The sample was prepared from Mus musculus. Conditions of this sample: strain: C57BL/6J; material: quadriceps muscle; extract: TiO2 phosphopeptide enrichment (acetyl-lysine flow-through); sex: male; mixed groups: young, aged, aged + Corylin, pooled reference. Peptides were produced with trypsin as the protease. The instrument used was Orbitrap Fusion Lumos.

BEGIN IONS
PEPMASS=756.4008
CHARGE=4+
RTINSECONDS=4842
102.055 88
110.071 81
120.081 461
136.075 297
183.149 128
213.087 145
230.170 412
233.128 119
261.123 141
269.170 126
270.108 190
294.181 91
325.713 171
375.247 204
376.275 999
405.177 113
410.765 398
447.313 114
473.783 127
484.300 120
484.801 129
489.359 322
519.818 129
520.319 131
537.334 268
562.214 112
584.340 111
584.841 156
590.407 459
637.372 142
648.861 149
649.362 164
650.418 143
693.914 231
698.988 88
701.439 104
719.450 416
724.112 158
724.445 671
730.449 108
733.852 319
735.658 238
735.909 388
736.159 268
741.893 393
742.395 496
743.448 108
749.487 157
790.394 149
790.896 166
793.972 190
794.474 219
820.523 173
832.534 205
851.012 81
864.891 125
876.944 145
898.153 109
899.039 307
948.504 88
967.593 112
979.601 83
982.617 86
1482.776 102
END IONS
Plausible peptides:
#1 (tmt)-GIHIVAFAEEADPDGYEFLETLK(tmt) (almost certain, 99%)
Monoisotopic mass: 3021.5741 Da
Cleavages seen: 15 of 22
Protein's organism: Mus musculus
Observed mass: 3021.574 Da
Specificity: one end was not made by the enzyme
Residues whose order the peaks leave open: G1-H3, A11-D12, P13-E17
Ion assignments: 102.055 (immonium E) | 110.071 (immonium H) | 120.081 (immonium F) | 136.075 (immonium Y) | 213.087 (int. DP) | 230.170 (whole tag) | 269.170 (b3^2+) | 270.108 (int. PDG) | 325.713 (b4^2+) | 375.247 (b5^2+) | 376.275 (y1) | 410.765 (b6^2+) | 484.300 (b7^2+) | 484.801 (b7^2+ isotope) | 489.359 (y2) | 519.818 (b8^2+) | 520.319 (b8^2+ isotope) | 537.334 (b3) | 562.214 (int. PDGYE) | 584.340 (b9^2+) | 584.841 (b9^2+ isotope) | 590.407 (y3) | 648.861 (b10^2+) | 649.362 (b10^2+ isotope) | 650.418 (b4) | 701.439 (y4-H2O) | 719.450 (y4) | 741.893 (b12^2+) | 742.395 (b12^2+ isotope) | 749.487 (b5) | 820.523 (b6) | 832.534 (y5) | 967.593 (b7) | 979.601 (y6) | 1482.776 (b12)